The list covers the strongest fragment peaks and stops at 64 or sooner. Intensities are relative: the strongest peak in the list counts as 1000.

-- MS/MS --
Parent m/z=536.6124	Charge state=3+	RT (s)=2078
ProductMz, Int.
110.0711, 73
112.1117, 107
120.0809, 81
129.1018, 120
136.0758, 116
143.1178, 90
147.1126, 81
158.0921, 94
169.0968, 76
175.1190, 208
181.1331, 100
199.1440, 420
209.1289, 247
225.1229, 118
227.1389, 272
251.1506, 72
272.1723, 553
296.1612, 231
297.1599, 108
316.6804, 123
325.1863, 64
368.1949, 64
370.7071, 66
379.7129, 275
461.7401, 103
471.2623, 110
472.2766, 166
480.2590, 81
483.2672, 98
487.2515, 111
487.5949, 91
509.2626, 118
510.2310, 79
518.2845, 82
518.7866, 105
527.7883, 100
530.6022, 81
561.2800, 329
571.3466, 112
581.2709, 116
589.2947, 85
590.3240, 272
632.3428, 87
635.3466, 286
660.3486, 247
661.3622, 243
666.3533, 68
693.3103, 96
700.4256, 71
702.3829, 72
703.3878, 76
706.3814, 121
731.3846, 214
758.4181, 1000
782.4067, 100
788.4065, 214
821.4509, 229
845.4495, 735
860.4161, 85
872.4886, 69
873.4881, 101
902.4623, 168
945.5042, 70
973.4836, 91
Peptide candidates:
* FRQEVAGNAVLM(ox)EK (prob. 0.99)
Theoretical neutral mass: 1606.8137 Da
Share of listed intensity explained: 22%
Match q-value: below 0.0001
Protein match: Aminopeptidase n, putative (TGME49_224460, S8EU57)
Position in protein: 831-844
Precursor neutral mass: 1606.815 Da
Order not shown by the fragments: F1-E4, V10-E13
Annotation:
| m/z | ion |
|---|---|
| 120.0809 | imm(F) |
| 129.1018 | y1-H2O |
| 147.1126 | y1 |
| 472.2766 | y4-CH4SO |
| 487.2515 | b9(2+) |
| 561.2800 | b4 |
| 571.3466 | y5-CH4SO |
| 635.3466 | y5 |
| 660.3486 | b5 |
| 703.3878 | a6 |
| 706.3814 | y6 |
| 731.3846 | b6 |
| 788.4065 | b7 |
| 860.4161 | y8-NH3 |
| 973.4836 | b9 |

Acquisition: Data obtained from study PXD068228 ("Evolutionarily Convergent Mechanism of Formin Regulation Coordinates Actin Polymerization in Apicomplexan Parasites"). The sample analysed here came from Toxoplasma gondii ME49. Recorded for this sample: strain: ME49; extract: in-gel tryptic digest. Enzyme: trypsin. Instrument: Orbitrap Eclipse.